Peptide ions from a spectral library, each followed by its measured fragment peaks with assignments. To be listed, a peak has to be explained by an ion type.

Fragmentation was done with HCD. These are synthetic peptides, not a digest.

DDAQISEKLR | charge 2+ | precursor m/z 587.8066
ion 175.119: 0.16 "y1"
ion 200.103: 0.20 "int(AQ)"
ion 203.067: 0.08 "a2"
ion 214.156: 0.02 "int(QI-28)"
ion 217.082: 0.02 "int(SE)"
ion 231.061: 0.42 "b2"
ion 242.149: 0.02 "int(QI)"
ion 274.104: 0.08 "a3"
ion 284.088: 0.04 "b3-18"
ion 288.204: 0.10 "y2"
ion 302.099: 0.39 "b3"
ion 313.186: 0.02 "int(AQI)"
ion 315.130: 0.03 "int(DAQ)"
ion 373.233: 0.05 "y6^2"
ion 402.162: 0.04 "a4"
ion 412.147: 0.08 "b4-18"
ion 416.299: 0.16 "y3"
ion 428.258: 0.11 "y7-18^2"
ion 428.751: 0.19 "y7-17^2"
ion 430.157: 0.52 "b4"
ion 437.262: 0.21 "y7^2"
ion 463.774: 0.01 "y8-18^2"
ion 464.272: 0.02 "y8-17^2"
ion 472.781: 0.84 "y8^2"
ion 515.245: 0.03 "a5"
ion 521.781: 0.05 "y9-17^2"
ion 525.227: 0.01 "b5-18"
ion 526.213: 0.03 "b5-17"
ion 530.294: 0.29 "y9^2"
ion 543.243: 0.13 "b5"
ion 545.341: 0.13 "y4"
ion 578.806: 0.25 "precursor-18^2"
ion 579.300: 0.45 "precursor-17^2"
ion 614.361: 0.02 "y5-18"
ion 615.350: 0.03 "y5-17"
ion 630.274: 0.02 "b6"
ion 632.374: 1.00 "y5"
ion 741.300: 0.02 "b7-18"
ion 745.458: 0.58 "y6"
ion 856.493: 0.04 "y7-17"
ion 873.516: 0.15 "y7"
ion 944.552: 0.05 "y8"
ID confidence: 0.99

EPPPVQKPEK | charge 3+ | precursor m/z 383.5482
ion 129.102: 0.41 "y1-18"
ion 130.086: 0.17 "y1-17"
ion 147.113: 0.20 "y1"
ion 167.118: 0.06 "int(PP-28)"
ion 169.133: 0.60 "int(PV-28)"
ion 195.113: 0.09 "int(PP)"
ion 197.128: 0.23 "int(PV)"
ion 199.108: 0.15 "a2"
ion 209.092: 1.00 "b2-18"
ion 226.155: 0.03 "int(KP)"
ion 227.103: 0.20 "b2"
ion 228.134: 0.14 "int(VQ)"
ion 257.161: 0.13 "int(QK)"
ion 258.143: 0.08 "y2-18"
ion 276.154: 0.09 "y2"
ion 294.181: 0.07 "int(PPV)"
ion 306.145: 0.03 "b3-18"
ion 325.187: 0.34 "int(PVQ)"
ion 355.197: 0.16 "y3-18"
ion 373.208: 0.85 "y3"
ion 404.240: 0.05 "y7-18^2"
ion 404.733: 0.04 "y7-17^2"
ion 413.245: 0.31 "y7^2"
ion 422.240: 0.11 "int(PPVQ)"
ion 452.763: 0.03 "y8-18^2"
ion 453.281: 0.17 "int(PVQK)"
ion 461.770: 0.13 "y8^2"
ion 501.304: 0.20 "y4"
ion 550.334: 0.16 "int(PPVQK)"
ion 611.349: 0.11 "y5-18"
ion 612.335: 0.17 "y5-17"
ion 629.362: 0.20 "y5"
ion 679.379: 0.04 "int(PVQKPE)"
ion 710.416: 0.03 "y6-18"
ion 728.429: 0.25 "y6"
ion 807.464: 0.02 "y7-18"
ion 825.482: 0.26 "y7"
ID confidence: 0.99

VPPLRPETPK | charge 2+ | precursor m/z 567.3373
ion 129.102: 0.05 "y1-18"
ion 147.113: 0.03 "y1"
ion 169.134: 0.21 "a2"
ion 197.129: 0.14 "b2"
ion 199.107: 0.01 "int(TP)"
ion 226.155: 0.02 "y2-18"
ion 244.166: 0.13 "y2"
ion 345.213: 0.03 "y3"
ion 367.245: 0.01 "int(PLR)"
ion 460.272: 0.02 "y8-18^2"
ion 464.298: 0.01 "int(PPLR)"
ion 469.277: 0.13 "y8^2"
ion 508.798: 0.12 "y9-18^2"
ion 517.803: 1.00 "y9^2"
ion 558.328: 0.03 "precursor-18^2"
ion 571.310: 0.02 "y5"
ion 593.345: 0.01 "int(PLRPE)"
ion 690.398: 0.02 "int(PPLRPE)"
ion 694.384: 0.02 "int(PLRPET)"
ion 727.411: 0.01 "y6"
ion 789.460: 0.03 "b7"
ion 840.498: 0.02 "y7"
ion 862.512: 0.01 "a8"
ion 872.498: 0.02 "b8-18"
ion 890.509: 0.05 "b8"
ion 919.536: 0.04 "y8-18"
ion 920.525: 0.03 "y8-17"
ion 937.547: 0.65 "y8"
ion 1034.597: 0.05 "y9"
ID confidence: 0.99

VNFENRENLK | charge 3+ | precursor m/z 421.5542
ion 120.081: 0.67 "imm F"
ion 129.102: 0.69 "y1-18"
ion 130.086: 0.53 "y1-17"
ion 147.113: 0.72 "y1"
ion 186.124: 0.12 "a2"
ion 197.092: 0.24 "b2-17"
ion 214.119: 0.26 "b2"
ion 234.124: 0.65 "int(NF-28)"
ion 242.186: 0.05 "y2-18"
ion 249.123: 0.15 "int(FE-28)"
ion 260.197: 0.24 "y2"
ion 262.118: 0.16 "int(NF)"
ion 277.118: 0.09 "int(FE)"
ion 374.239: 0.12 "y3"
ion 387.217: 0.37 "y6^2"
ion 391.160: 0.07 "int(NFE)"
ion 400.193: 0.06 "int(ENR)"
ion 442.734: 0.12 "y7-18^2"
ion 451.738: 0.29 "y7^2"
ion 503.282: 0.06 "y4"
ion 514.236: 0.17 "int(NREN)"
ion 516.762: 0.11 "y8-17^2"
ion 525.272: 1.00 "y8^2"
ion 573.780: 0.79 "y9-17^2"
ion 582.294: 0.85 "y9^2"
ion 659.385: 0.06 "y5"
ion 756.401: 0.19 "y6-17"
ion 884.458: 0.08 "y7-18"
ion 885.444: 0.20 "y7-17"
ion 902.469: 0.44 "y7"
ID confidence: 0.99